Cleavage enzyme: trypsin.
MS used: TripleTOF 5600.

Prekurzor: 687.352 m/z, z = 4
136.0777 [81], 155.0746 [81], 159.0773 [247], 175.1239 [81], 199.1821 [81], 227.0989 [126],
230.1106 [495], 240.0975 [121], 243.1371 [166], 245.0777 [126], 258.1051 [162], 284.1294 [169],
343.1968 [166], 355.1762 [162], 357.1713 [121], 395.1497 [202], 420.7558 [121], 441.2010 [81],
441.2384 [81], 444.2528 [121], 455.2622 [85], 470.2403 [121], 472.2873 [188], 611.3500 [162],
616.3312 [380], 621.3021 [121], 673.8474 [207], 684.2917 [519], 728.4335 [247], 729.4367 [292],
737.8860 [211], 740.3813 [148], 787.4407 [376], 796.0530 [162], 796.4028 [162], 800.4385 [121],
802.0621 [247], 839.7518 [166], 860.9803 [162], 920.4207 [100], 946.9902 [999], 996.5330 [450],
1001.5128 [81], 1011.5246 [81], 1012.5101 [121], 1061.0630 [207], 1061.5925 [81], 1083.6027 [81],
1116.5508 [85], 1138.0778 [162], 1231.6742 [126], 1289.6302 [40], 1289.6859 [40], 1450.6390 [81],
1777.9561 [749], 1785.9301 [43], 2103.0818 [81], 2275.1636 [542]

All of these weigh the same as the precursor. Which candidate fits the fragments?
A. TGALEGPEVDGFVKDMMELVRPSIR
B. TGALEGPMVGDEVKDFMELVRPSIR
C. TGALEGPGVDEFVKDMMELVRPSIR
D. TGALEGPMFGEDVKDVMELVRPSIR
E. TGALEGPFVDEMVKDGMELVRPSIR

TGALEGPEVDGFVKDMMELVRPSIR, labeled A.

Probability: 99%
Peak assignments: {"y16++": 946.9902, "y15": 1777.9561, "y20": 2275.1636, "b3": 230.1106, "y17++": 996.5330, "y10++": 616.3312, "y13++": 787.4407, "b2": 159.0773, "y21+++": 802.0621, "y12++": 737.8860, "y11++": 673.8474, "y18++": 1061.0630, "y4": 472.2873, "b4": 343.1968, "y22+++": 839.7518, "y14++": 860.9803, "b21++": 1138.0778, "y10": 1231.6742, "y4-NH3": 455.2622, "internal PEVD": 441.2010, "y9-NH3": 1083.6027, "y18-H2O": 2103.0818}